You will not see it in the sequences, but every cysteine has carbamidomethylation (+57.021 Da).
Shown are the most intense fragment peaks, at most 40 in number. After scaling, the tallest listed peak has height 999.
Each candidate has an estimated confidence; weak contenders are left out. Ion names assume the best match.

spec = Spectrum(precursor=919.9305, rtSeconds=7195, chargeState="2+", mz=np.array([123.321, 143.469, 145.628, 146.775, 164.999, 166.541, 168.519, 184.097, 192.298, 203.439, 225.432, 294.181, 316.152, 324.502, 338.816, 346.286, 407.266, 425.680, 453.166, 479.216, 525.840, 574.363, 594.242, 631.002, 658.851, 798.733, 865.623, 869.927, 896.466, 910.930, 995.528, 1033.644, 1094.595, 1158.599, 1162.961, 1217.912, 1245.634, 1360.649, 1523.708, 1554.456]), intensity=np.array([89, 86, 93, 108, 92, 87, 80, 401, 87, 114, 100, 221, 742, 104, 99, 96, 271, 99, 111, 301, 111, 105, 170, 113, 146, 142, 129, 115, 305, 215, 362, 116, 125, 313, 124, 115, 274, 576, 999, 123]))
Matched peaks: {"y12": 1523.71, "b2": 316.15, "y11": 1360.65, "y8": 995.53, "y9": 1158.60, "y7": 896.47, "b3": 479.22, "y10": 1245.63, "y3": 407.27, "y2": 294.18, "parent-H2O++": 910.93, "b4": 594.24, "y9-CH4SO": 1094.60}
Ranked matches:
* SK[Succinyl]YDSYVM[Oxidation]ENVLFK 99%
Precursor mass error: +1.1 ppm
Intensity explained: 60%
Backbone bonds with an ion: 8 of 13
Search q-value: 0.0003
Protein: Probable 2-methylcitrate dehydratase (PDH1, Q12428)
Measured neutral mass: 1837.846 Da
Residues whose order the peaks leave open: S1-K2, M8-V11, F13-K14

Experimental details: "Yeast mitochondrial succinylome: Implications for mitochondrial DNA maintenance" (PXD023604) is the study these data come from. This sample is of Saccharomyces cerevisiae origin. Recorded for this sample: material: mitochondria (mitoplasts); genotype: wild type; extract: anti-succinyllysine enrichment. Peptides were produced with trypsin as the protease. Recorded with HCD fragmentation (instrument: LTQ Orbitrap Elite).